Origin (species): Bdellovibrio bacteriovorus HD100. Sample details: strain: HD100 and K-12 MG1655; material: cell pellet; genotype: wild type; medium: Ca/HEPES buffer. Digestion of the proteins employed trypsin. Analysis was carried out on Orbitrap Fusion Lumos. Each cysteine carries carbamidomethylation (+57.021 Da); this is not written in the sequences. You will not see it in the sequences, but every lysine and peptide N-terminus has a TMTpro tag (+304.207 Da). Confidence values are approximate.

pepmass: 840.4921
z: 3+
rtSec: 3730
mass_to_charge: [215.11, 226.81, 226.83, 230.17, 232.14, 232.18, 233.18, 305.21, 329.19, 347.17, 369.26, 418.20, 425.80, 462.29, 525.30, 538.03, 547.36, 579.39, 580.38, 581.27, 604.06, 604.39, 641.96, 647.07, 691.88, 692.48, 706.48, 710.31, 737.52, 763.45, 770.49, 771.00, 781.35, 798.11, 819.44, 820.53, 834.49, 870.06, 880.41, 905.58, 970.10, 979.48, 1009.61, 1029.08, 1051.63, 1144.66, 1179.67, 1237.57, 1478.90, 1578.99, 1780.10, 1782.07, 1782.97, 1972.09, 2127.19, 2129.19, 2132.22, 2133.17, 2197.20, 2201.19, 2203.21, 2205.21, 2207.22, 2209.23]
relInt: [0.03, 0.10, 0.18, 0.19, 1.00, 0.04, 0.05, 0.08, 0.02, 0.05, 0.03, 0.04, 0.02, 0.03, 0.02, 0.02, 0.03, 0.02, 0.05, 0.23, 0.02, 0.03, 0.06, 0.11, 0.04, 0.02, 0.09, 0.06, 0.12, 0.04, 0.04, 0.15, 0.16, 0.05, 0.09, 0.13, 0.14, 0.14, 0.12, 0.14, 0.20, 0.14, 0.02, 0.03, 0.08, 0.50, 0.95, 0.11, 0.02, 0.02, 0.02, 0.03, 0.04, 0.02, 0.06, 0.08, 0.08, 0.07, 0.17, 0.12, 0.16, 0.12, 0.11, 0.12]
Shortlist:
1. KLKEEVVAEYADGR - firm
Chemical formula: C94[13C]21H190N22[15N]6O33 | Calculated mass: 2518.4577 Da | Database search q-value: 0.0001 | Organism: Bdellovibrio bacteriovorus | Measured neutral mass: 2518.454 Da | Order taken from the database: G13-R14
Peak assignments: y2-NH3 (215.11), y2 (232.14), whole tag (305.21), y3 (347.17), b1²⁺ (369.26), y4 (418.20), b2²⁺ (425.80), y5 (581.27), b3²⁺ (641.96), b4²⁺ (706.48), y6 (710.31), b1 (737.52), b5²⁺ (771.00), y7 (781.35), b6²⁺ (820.53), precursor-H2O³⁺ (834.49), b7²⁺ (870.06), y8 (880.41), b8²⁺ (905.58), b9²⁺ (970.10), y9 (979.48), b10²⁺ (1051.63), b12²⁺ (1144.66), y11 (1237.57)